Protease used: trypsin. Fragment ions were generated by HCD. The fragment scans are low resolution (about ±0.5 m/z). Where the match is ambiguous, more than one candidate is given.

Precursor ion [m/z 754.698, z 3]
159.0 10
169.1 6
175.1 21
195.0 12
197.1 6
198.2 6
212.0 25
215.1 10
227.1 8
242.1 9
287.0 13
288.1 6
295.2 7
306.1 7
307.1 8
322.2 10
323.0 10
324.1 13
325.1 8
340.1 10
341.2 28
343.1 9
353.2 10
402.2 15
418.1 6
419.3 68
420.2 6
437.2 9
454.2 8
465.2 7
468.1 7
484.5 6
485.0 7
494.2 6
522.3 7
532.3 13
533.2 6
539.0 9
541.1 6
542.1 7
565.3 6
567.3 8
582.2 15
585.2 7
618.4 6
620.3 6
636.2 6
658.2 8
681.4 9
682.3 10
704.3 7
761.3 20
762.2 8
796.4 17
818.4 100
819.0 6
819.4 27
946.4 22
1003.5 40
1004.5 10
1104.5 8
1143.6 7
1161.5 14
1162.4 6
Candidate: NPELQVDFGTGTGQGGD(cam)IPFR
Match confidence: moderate
Alternative assignments: -
Observed mass: 2261.072 Da
Peak assignments: y7+ 818.4 | y3+ 419.3 | y9+ 1003.5 | b3+ 341.2 | b2+ 212.0 | y8+ 946.4 | y1+ 175.1 | y6+ 761.3 | b7+ 796.4 | y3-NH3+ 402.2 | b5+ 582.2 | y11+ 1161.5 | b3-NH3+ 324.1 | y4+ 532.3 | b2-NH3+ 195.0 | y9+ isotope 1004.5 | b3-H2O+ 323.0 | y2+ 322.2 | b4-NH3+ 437.2 | b6+ 681.4 | y10+ 1104.5 | b4+ 454.2 | y6+ isotope 762.2 | y11-H2O+ 1143.6 | y5+ 704.3 | b5-NH3+ 565.3 | y3+ isotope 420.2 | y11+ isotope 1162.4 | y4+ isotope 533.2